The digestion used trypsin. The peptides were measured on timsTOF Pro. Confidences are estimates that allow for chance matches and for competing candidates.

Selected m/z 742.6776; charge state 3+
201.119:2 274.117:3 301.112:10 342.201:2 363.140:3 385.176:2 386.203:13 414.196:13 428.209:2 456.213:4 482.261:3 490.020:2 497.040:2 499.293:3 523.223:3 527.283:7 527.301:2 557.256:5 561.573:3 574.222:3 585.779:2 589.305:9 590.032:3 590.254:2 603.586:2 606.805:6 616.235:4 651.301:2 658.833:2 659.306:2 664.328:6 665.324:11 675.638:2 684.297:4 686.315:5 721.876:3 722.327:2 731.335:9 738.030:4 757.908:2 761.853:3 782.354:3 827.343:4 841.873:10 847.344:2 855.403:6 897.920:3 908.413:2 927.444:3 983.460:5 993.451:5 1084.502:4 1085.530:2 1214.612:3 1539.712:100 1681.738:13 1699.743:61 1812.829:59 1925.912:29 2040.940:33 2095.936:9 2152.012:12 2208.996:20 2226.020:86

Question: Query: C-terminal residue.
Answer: Arginine (R).

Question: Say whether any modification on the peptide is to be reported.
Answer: Yes. The peptide carries the following: carbamidomethylation on C6.

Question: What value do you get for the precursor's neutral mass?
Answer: In daltons, 2225.011, from (m/z − 1.00728) × 3.

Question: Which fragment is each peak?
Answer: 589.31 is y6; 855.40 is y8; 428.21 is y8²⁺; 983.46 is y9; 1084.50 is y10; 606.81 is y11²⁺; 664.33 is y12²⁺; 1539.71 is y14; 1699.74 is y15; 1812.83 is y16; 1925.91 is y17; 2040.94 is y18; 301.11 is b3; 414.20 is b4; 527.28 is b5; 686.32 is b12²⁺; 761.85 is y14-NH3²⁺; 1681.74 is y15-H2O; 841.87 is y15-NH3²⁺; 897.92 is y16-H2O²⁺; 386.20 is a4; 2226.02 is precursor; 342.20 is internal DIL; 557.26 is internal PDDKT

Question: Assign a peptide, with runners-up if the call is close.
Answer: GQDILC(cam)PDDKTQHENAATGR - confident

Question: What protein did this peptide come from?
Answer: Uncharacterized LOC115179237 (LOC115179237, A0A673WP42, Salmo trutta), residues 352 to 371.

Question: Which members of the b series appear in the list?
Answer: b3, b4, b5 and b12.

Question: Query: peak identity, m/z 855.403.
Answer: The ion y8 accounts for m/z 855.403: the last 8 residues (HENAATGR), charge 1+.

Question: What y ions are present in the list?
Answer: y6, y8, y9, y10, y11, y12, y14, y15, y16, y17 and y18.